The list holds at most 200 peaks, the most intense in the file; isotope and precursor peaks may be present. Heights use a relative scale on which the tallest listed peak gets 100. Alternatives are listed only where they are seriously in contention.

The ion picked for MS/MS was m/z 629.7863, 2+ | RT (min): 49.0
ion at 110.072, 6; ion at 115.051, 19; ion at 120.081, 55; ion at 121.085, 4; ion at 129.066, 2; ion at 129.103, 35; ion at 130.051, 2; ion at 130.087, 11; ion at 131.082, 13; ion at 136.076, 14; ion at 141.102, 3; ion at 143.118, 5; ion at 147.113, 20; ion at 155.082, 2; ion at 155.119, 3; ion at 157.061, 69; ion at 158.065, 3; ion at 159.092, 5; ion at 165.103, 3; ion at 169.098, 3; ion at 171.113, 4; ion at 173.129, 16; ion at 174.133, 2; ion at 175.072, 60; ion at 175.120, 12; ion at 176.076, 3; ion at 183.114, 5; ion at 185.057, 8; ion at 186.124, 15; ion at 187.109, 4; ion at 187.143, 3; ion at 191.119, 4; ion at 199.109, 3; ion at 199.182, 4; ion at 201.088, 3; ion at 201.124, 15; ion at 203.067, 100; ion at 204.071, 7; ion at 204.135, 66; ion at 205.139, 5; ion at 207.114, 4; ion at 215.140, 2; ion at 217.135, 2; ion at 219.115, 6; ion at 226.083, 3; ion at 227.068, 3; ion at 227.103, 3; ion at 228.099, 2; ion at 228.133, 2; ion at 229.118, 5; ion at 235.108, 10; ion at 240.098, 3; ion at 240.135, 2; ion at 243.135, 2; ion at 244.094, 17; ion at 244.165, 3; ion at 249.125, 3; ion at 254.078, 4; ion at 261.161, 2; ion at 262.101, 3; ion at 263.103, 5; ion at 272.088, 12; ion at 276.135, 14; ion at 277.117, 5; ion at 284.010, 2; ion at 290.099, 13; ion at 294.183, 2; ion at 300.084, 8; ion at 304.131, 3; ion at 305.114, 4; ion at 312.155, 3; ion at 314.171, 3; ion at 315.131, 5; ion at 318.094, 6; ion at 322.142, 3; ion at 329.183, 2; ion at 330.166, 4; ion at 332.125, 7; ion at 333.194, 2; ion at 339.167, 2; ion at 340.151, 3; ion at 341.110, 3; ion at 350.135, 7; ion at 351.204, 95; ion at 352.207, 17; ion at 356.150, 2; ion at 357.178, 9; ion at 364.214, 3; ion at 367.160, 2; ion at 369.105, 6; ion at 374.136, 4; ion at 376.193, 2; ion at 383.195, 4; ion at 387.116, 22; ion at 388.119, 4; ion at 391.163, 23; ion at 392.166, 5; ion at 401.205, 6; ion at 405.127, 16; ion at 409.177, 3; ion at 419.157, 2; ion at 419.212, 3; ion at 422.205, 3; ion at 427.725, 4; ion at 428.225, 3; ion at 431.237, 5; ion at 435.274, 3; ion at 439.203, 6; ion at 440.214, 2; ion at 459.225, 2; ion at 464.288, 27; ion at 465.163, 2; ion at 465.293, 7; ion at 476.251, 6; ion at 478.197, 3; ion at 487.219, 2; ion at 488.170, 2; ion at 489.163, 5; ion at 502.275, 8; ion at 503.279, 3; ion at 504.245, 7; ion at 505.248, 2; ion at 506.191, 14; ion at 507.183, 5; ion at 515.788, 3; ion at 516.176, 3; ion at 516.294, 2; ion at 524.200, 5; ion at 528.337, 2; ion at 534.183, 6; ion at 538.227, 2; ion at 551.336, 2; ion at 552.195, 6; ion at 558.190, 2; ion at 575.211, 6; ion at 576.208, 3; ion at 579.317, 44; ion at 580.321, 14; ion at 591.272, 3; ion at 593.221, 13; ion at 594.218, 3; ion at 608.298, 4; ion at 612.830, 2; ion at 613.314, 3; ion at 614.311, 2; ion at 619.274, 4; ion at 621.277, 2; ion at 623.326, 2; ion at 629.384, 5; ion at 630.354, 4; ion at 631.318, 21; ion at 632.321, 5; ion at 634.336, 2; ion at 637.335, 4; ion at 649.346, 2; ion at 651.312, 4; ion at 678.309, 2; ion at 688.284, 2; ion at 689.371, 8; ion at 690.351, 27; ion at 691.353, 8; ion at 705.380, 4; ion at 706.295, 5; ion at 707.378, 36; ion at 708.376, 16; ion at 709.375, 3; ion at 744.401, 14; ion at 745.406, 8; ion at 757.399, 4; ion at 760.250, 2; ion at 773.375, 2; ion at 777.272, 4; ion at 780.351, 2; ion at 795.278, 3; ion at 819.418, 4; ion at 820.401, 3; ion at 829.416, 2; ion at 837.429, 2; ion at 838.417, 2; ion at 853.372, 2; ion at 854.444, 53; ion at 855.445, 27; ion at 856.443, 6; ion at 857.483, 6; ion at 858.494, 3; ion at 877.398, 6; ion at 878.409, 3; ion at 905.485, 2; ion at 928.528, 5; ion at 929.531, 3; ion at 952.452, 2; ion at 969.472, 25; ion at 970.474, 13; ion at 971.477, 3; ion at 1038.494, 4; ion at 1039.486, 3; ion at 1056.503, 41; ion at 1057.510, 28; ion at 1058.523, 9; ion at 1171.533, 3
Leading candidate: SDSDFQDIFGK (very strong)
Formula: C55H79N13O21; Calculated monoisotopic mass: 1257.5513 Da; Precursor error: +5.3 ppm; Share of listed intensity explained: 66%; Protein: Villin-like protein (VILL, O15195); Location: 823-833; Organism: Homo sapiens; Order not shown by the fragments: none
Fragment annotation:
120.081 imm F
121.085 imm F 13C
129.103 y1-H2O
130.087 y1-NH3
147.113 y1
175.072 a2
176.076 a2 13C
185.057 b2-H2O
186.124 y2-H2O
187.109 y2-NH3
201.124 internal DI-CO
203.067 b2
204.071 b2 13C
204.135 y2
205.139 y2 13C
229.118 internal DI
235.108 internal DF-CO
244.094 internal QD
261.161 internal IF
262.101 a3
263.103 internal DF
272.088 b3-H2O
276.135 internal FQ
290.099 b3
300.084 internal DSD-H2O
318.094 internal DSD
332.125 internal SDF-H2O
333.194 y3-H2O
350.135 internal SDF
351.204 y3
352.207 y3 13C
357.178 internal QDI
387.116 b4-H2O
388.119 b4-H2O 13C
391.163 internal DFQ
392.166 internal DFQ 13C
405.127 b4
419.212 y7-NH3++
427.725 y7++
428.225 y7++ 13C
464.288 y4
465.163 internal DSDF
465.293 y4 13C
478.197 internal SDFQ
504.245 internal FQDI
505.248 internal FQDI 13C
506.191 internal DFQD
524.200 a5
534.183 b5-H2O
552.195 b5
579.317 y5
580.321 y5 13C
621.277 p-NH3++
689.371 y6-H2O
690.351 y6-NH3
691.353 y6-NH3 13C
707.378 y6
708.376 y6 13C
709.375 y6 13C2
777.272 b7-H2O
795.278 b7
854.444 y7
855.445 y7 13C
856.443 y7 13C2
952.452 y8-NH3
969.472 y8
970.474 y8 13C
971.477 y8 13C2
1038.494 y9-H2O
1056.503 y9
1057.510 y9 13C
1171.533 y10

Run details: Material from Homo sapiens was analysed. The fragmentation method was HCD.